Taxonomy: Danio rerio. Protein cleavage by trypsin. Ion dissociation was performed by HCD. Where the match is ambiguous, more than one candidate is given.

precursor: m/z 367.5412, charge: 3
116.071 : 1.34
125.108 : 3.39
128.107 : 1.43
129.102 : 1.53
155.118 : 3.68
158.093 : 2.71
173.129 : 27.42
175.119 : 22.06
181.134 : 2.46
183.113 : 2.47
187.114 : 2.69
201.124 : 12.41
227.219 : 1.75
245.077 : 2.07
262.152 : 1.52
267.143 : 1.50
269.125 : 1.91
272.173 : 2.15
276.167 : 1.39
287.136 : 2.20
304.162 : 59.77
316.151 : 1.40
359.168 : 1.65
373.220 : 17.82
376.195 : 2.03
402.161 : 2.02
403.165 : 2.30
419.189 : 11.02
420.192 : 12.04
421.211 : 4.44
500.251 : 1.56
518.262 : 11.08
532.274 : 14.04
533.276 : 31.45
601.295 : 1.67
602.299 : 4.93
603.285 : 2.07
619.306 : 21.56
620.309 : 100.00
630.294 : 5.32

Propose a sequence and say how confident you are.
KYEPPIPTR
Probability correct: 98%
Other candidates: n/a

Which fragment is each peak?
y1 = 175.119, y2 = 276.167, y3 = 373.220, y3++ = 187.114, b3 = 421.211, b4 = 518.262, y1-NH3 = 158.093, b4-H2O = 500.251

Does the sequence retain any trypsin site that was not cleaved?
Yes; the enzyme missed 1, after K1.

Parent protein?
26S proteasome regulatory subunit 4 (psmc1a, Q7ZWD1), residues 24 to 32; it is shared, with other genes numbering 1.